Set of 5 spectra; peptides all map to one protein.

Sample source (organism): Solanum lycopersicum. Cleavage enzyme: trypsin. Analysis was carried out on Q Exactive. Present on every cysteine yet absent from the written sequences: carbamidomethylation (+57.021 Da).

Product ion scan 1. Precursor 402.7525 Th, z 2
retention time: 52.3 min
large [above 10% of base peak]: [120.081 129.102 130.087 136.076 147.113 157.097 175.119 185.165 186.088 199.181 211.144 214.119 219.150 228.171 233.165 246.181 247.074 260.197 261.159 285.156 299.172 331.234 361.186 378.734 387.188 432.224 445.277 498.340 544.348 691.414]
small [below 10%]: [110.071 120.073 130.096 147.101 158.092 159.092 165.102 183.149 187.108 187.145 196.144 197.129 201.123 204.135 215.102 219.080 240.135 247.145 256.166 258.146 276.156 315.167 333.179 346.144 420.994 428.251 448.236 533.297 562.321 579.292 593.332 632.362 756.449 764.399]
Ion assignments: 120.081 is immonium F; 129.102 is y1-H2O; 147.113 is y1; 285.156 is VNA internal; 691.414 is y6; 233.165 is a2; 544.348 is y5; 130.087 is y1-NH3; 432.224 is FVNA internal; 361.186 is FVN internal; 445.277 is y4; 260.197 is y2; 331.234 is y3; 299.172 is NAI internal; 261.159 is b2; 428.251 is y4-NH3
First choice: IFVNAIK - near certain

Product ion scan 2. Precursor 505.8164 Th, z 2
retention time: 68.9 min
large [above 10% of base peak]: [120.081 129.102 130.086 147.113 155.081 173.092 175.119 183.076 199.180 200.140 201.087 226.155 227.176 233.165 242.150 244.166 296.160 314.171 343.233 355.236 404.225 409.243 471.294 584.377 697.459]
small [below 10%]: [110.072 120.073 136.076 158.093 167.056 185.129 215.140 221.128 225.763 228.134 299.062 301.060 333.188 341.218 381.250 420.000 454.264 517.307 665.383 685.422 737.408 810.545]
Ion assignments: 244.166 is y2; 584.377 is y5; 242.150 is LQ internal; 201.087 is b2; 697.459 is y6; 173.092 is a2; 129.102 is y1-H2O; 147.113 is y1; 355.236 is LLQ internal; 343.233 is y3; 183.076 is b2-H2O; 199.180 is LL-CO internal; 227.176 is LL internal; 471.294 is y4; 226.155 is y2-H2O; 296.160 is b3-H2O; 200.140 is QV-CO internal; 409.243 is b4-H2O; 130.086 is y1-NH3; 314.171 is b3; 810.545 is y7; 228.134 is QV internal; 341.218 is LQV internal; 454.264 is y4-NH3; 185.129 is AL internal
First choice: EALLLQVPK - near certain

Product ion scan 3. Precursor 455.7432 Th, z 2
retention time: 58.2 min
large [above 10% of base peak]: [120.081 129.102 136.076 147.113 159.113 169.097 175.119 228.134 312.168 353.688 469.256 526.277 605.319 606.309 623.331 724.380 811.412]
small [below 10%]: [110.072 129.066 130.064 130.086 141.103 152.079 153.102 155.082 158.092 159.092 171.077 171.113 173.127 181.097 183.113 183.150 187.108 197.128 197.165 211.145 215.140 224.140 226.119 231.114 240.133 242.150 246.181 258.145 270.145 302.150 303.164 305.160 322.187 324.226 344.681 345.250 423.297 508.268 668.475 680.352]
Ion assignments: 623.331 is y5; 526.277 is y4; 312.168 is y5²⁺; 120.081 is immonium F; 175.119 is y1; 811.412 is y7; 169.097 is b2-H2O; 469.256 is y3; 724.380 is y6; 606.309 is y5-NH3; 353.688 is y6-H2O²⁺; 159.113 is a2; 322.187 is y2; 270.145 is b3-H2O; 155.082 is PG internal; 508.268 is y4-H2O; 302.150 is PGF internal; 305.160 is y2-NH3; 158.092 is y1-NH3; 187.108 is b2
First choice: VSTPGFFR - near certain

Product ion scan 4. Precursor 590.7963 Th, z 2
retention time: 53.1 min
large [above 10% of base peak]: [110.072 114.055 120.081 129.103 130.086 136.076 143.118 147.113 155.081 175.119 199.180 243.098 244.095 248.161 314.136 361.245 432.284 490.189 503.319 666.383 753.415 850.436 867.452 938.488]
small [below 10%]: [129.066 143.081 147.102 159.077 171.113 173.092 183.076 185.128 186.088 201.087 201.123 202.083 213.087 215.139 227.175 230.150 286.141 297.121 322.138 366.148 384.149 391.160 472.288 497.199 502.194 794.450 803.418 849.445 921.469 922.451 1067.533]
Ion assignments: 243.098 is b2; 114.055 is b1; 129.103 is y1-H2O; 248.161 is y2; 503.319 is y5; 136.076 is immonium Y; 938.488 is y9; 867.452 is y8; 147.113 is y1; 432.284 is y4; 361.245 is y3; 130.086 is y1-NH3; 753.415 is y7; 314.136 is b3; 666.383 is y6; 850.436 is y8-NH3; 322.138 is SYA internal; 230.150 is y2-H2O; 921.469 is y9-NH3; 183.076 is EA-H2O internal; 497.199 is b5-H2O; 849.445 is y8-H2O; 201.087 is EA internal; 202.083 is NS internal; 286.141 is a3; 1067.533 is y10; 173.092 is EA-CO internal; 186.088 is AN internal; 185.128 is AL internal; 143.081 is AA internal; 215.139 is LT internal
First choice: (ac)-AEANSYAALTK - near certain

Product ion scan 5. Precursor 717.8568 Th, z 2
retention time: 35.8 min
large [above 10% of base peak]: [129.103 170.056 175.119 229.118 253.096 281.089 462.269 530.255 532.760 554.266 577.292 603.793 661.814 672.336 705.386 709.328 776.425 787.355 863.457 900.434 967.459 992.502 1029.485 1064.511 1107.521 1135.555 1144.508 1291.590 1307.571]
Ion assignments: 863.457 is y8; 229.118 is b2; 776.425 is y7; 992.502 is y9; 175.119 is y1; 705.386 is y6; 1107.521 is y10; 554.266 is y10²⁺; 577.292 is y5; 462.269 is y4
First choice: LDVDESAKDSVTR - near certain
Probable second peptide in the scan: KYDEIDAAPEER [z=2] - 530.255 is y4; 787.355 is y7; 1029.485 is y9; 1144.508 is y10; 1307.571 is y11

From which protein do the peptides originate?
Annexin D4-like (LOC101264862, A0A3Q7EM80).

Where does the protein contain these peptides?
AEANSYAALTK (2-12), VSTPGFFR (41-48), EALLLQVPK (93-101), IFVNAIK (173-179), LDVDESAKDSVTR (254-266).

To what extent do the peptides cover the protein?
48 of 316 residues; coverage 15%.